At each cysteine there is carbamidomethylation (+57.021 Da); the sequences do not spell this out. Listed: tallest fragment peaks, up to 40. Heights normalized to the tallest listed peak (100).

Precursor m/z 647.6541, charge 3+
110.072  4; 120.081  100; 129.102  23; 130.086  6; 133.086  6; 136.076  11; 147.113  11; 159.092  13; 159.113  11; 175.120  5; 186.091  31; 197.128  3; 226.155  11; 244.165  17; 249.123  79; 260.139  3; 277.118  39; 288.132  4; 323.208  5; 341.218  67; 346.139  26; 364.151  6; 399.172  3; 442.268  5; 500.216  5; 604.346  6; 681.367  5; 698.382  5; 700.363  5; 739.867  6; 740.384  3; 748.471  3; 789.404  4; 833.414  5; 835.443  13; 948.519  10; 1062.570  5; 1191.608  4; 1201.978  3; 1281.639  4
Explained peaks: imm H 110.072, imm F 120.081, y1-H2O 129.102, y1-NH3 130.086, y1 147.113, imm W 159.092, y2-H2O 226.155, y2 244.165, a2 249.123, internal-TW-CO 260.139, b2 277.118, internal-TW 288.132, y3-H2O 323.208, y3 341.218, b3-H2O 346.139, b3 364.151, y4 442.268, y6 698.382, y12^2+ 739.867, y13^2+ 789.404, y7 835.443, y8 948.519, y9 1062.570, y10 1191.608
Top hit: FESVTWENLHQQTPPK, 0.99
Molecular formula: C88H129N23O27
Calculated mass: 1939.9428 Da
Mass error: -1.2 ppm
Explained intensity: 81%
Precursor neutral mass: 1939.940 Da
Stretches of unproven order: F1-E2, T5-W6

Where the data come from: Sampled organism(s): Homo sapiens. Fragmentation was carried out by HCD.